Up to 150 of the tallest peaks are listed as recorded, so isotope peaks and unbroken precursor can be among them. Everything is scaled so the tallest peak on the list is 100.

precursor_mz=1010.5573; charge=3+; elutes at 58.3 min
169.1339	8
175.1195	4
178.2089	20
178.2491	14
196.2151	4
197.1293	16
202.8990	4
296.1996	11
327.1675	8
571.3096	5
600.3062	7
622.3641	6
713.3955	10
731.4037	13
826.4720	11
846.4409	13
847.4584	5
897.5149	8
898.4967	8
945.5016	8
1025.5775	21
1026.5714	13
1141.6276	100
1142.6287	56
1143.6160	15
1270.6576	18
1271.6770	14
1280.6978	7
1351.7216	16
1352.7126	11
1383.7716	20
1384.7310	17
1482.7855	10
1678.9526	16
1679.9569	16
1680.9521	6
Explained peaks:
- y1 +R, 175.1195
- y7, 731.4037
- y8 +D, 846.4409
- y9 +V, 945.5016
- y11 +PV, 1141.6276
- y11++, 571.3096
- y12 +E, 1270.6576
- y13 +L, 1383.7716
- y16 +PVV, 1678.9526
- b6, 600.3062
- b7 +L, 713.3955
- b8 +L, 826.4720
- b9 +A, 897.5149
- b10 +Q, 1025.5775
- b13 +PSA, 1280.6978
- b14 +A, 1351.7216
- int. PV-CO, 169.1339
- int. PV, 197.1293
- int. PVV, 296.1996
- int. PSAA, 327.1675
- y11 M+1, 1142.6287
- y16 M+1, 1679.9569
- y16 M+2, 1680.9521
Assignment: KDDAAVLLAQPSAAPVVLEPVVDAETAALR (prob. 0.90)
Modified residues: none
Chemical formula: C134H225N35O44
Precursor error: +1.8 ppm
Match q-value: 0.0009

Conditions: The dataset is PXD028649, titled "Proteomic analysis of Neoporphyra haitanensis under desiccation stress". The sample originates from Pyropia haitanensis. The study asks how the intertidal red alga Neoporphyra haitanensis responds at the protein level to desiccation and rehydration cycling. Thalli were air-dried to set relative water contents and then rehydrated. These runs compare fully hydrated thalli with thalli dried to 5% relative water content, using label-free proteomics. The sample: material: thalli; treatment: hydrated (control). Protease: trypsin. Mass spectrometer Orbitrap Fusion Lumos, fragmentation HCD.